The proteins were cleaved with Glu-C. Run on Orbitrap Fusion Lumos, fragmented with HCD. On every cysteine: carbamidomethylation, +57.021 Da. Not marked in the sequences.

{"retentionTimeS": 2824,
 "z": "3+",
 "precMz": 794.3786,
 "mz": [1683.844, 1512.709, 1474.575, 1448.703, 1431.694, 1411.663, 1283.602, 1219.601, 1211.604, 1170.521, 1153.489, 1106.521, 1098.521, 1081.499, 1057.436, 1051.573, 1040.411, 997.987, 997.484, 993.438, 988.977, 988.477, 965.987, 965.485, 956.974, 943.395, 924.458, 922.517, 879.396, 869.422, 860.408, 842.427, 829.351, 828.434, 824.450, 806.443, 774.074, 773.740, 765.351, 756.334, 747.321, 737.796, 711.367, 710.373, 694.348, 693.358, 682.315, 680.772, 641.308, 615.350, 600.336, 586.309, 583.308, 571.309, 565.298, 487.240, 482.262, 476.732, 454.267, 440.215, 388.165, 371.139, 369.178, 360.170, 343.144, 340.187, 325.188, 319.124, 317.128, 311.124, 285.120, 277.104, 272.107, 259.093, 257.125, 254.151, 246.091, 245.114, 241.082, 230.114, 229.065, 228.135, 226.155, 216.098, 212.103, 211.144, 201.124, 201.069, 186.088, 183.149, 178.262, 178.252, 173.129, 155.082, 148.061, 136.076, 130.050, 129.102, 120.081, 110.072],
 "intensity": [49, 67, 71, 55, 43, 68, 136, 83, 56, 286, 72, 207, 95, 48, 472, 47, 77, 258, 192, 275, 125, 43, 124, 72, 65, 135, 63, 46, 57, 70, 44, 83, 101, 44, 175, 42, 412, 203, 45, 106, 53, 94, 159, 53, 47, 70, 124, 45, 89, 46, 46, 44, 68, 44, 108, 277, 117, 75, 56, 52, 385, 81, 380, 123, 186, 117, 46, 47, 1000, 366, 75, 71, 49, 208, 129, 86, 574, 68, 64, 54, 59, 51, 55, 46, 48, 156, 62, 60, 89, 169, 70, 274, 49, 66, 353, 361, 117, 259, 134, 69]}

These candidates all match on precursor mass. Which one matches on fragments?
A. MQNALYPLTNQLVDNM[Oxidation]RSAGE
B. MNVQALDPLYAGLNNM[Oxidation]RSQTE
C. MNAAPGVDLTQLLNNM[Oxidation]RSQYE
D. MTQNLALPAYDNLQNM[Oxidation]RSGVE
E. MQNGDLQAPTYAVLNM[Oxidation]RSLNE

Select C (MNAAPGVDLTQLLNNM[Oxidation]RSQYE). Matches among the b and y ions: 1 for A, 4 for B, 19 for C, 1 for D and 3 for E.

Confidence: confident
Matched peaks:
148.06 y1
311.12 y2
682.32 y5
829.35 y6
943.40 y7
1057.44 y8
1170.52 y9
1283.60 y10
1411.66 y11
1512.71 y12
997.48 y17^2+
246.09 b2
317.13 b3
388.17 b4
641.31 b7
756.33 b8
869.42 b9
1098.52 b11
1211.60 b12
130.05 y1-H2O
765.35 y6-CH4SO
879.40 y7-CH4SO
993.44 y8-CH4SO
1040.41 y8-NH3
1106.52 y9-CH4SO
1153.49 y9-NH3
1219.60 y10-CH4SO
1448.70 y12-CH4SO
965.49 y17-CH4SO^2+
988.48 y17-H2O^2+
988.98 y17-NH3^2+
229.07 b2-NH3
371.14 b4-NH3
1081.50 b11-NH3
360.17 a4
155.08 int. PG
186.09 int. NA
212.10 int. TQ-H2O
216.10 int. SQ
228.14 int. LN
230.11 int. TQ
254.15 int. PGV
257.13 int. NAA
325.19 int. APGV
369.18 int. PGVD
482.26 int. PGVDL
583.31 int. PGVDLT
136.08 imm. Y
965.99 y17-CH4SO^2+ isotope
997.99 y17^2+ isotope